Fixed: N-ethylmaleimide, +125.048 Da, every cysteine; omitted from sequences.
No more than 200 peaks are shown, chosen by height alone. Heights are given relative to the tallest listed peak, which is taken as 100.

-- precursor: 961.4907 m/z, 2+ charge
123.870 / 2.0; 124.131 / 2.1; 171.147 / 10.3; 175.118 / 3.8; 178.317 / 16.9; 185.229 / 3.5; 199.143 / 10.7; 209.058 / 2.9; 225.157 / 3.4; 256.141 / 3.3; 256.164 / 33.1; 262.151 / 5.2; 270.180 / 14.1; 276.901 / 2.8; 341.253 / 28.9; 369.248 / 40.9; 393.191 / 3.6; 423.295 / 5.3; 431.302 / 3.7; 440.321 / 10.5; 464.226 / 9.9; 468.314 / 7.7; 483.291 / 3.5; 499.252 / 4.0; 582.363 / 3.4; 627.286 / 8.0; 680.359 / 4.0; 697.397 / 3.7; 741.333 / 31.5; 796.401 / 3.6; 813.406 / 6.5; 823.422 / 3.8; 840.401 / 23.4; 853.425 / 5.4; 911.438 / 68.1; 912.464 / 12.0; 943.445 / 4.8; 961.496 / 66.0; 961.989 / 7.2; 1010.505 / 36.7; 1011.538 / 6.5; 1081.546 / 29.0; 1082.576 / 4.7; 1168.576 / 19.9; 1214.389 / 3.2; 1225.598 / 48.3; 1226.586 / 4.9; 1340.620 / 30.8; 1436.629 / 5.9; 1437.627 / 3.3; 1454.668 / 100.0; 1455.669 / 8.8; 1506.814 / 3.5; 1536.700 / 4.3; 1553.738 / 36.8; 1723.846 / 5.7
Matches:
* VVGLVNDGSAVAVNYAMSR (0.99)
Formula: C82H136N24O27S
Theoretical neutral mass: 1920.9727 Da
Mass error: -3.1 ppm
Share of listed intensity explained: 90%
Bond coverage: 17 of 18
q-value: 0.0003
Annotated peaks: 171.147 = a2 | 175.118 = y1 | 199.143 = b2 | 256.164 = b3 | 262.151 = y2 | 270.180 = int. VGL | 341.253 = a4 | 369.248 = b4 | 393.191 = y3 | 440.321 = a5 | 464.226 = y4 | 468.314 = b5 | 582.363 = b6 | 627.286 = y5 | 680.359 = b7-NH3 | 697.397 = b7 | 741.333 = y6 | 823.422 = b9-H2O | 840.401 = y7 | 853.425 = y17-H2O++ | 911.438 = y8 | 912.464 = b10 | 961.496 = precursor++ | 1010.505 = y9 | 1011.538 = b11 | 1081.546 = y10 | 1082.576 = b12 | 1168.576 = y11 | 1225.598 = y12 | 1340.620 = y13 | 1436.629 = y14-H2O | 1437.627 = y14-H2O iso1 | 1454.668 = y14 | 1455.669 = y14 iso1 | 1536.700 = y15-NH3 | 1553.738 = y15 | 1723.846 = y17

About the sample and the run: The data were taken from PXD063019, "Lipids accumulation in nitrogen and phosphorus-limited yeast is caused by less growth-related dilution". Organisms in this study: Yarrowia lipolytica and Rhodotorula toruloides. Experimental condition: strain: IFO0880; material: cells; method: label-free data-dependent acquisition, Orbitrap Fusion Lumos. Proteins were subjected to digestion with trypsin. The data were collected using HCD fragmentation.